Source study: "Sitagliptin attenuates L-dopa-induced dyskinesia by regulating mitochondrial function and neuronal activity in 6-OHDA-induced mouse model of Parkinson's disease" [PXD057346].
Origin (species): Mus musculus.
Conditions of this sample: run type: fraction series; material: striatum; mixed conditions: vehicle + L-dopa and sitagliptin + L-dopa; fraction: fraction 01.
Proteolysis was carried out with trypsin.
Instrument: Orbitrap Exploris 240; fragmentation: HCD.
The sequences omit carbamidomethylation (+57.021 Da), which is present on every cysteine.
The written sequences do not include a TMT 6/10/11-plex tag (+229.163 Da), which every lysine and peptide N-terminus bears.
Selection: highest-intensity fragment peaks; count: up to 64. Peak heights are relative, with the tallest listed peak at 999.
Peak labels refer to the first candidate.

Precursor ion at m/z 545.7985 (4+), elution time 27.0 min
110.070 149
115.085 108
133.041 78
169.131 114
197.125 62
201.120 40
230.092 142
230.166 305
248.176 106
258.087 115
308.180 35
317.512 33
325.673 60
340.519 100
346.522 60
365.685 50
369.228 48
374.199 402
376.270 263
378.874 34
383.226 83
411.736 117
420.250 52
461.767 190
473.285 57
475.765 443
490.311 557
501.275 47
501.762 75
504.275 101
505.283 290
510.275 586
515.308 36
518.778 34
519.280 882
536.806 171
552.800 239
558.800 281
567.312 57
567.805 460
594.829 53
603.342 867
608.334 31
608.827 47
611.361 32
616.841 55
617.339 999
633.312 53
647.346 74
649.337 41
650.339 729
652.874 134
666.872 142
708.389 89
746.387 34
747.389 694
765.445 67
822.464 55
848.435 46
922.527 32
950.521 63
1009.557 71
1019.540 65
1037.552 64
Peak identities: 376.270: y(1)+ +K, 490.311: y(2)+ +N, 650.339: y(3)+ +C, 325.673: y(3)++, 747.389: y(4)+ +P, 374.199: y(4)++, 848.435: y(5)+ +T, 515.308: b(2)+ +RE, 765.445: b(4)+ +LH, 383.226: b(4)++, 822.464: b(5)+ +G, 411.736: b(5)++, 950.521: b(6)+ +Q, 475.765: b(6)++, 317.512: b(6)+++, 1037.552: b(7)+ +S, 519.280: b(7)++, 346.522: b(7)+++, 567.805: b(8)++ +P, 378.874: b(8)+++, 617.339: b(9)++ +V, 666.872: b(10)++ +V, 473.285: y(2)-NH3+, 633.312: y(3)-NH3+, 365.685: y(4)-NH3++, 611.361: b(3)-NH3+, 1019.540: b(7)-H2O+, 510.275: b(7)-H2O++, 558.800: b(8)-H2O++, 608.334: b(9)-H2O++, 608.827: b(9)-NH3++, 708.389: b(11)-H2O++, 922.527: a(6)+, 1009.557: a(7)+, 169.131: PV-CO internal, 197.125: PV internal, 201.120: VT internal, 230.092: PC-CO internal, 258.087: PC internal, 110.070: immonium H, 133.041: immonium C(cam), 230.166: intact tag
ID: RELHGQSPVVTPCNK [very strong]
Formula: C88[13C]8H160N26[15N]2O27S; Mass error: -13.2 ppm; Bonds covered: 12 of 14; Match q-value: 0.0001; Protein's organism: Mus musculus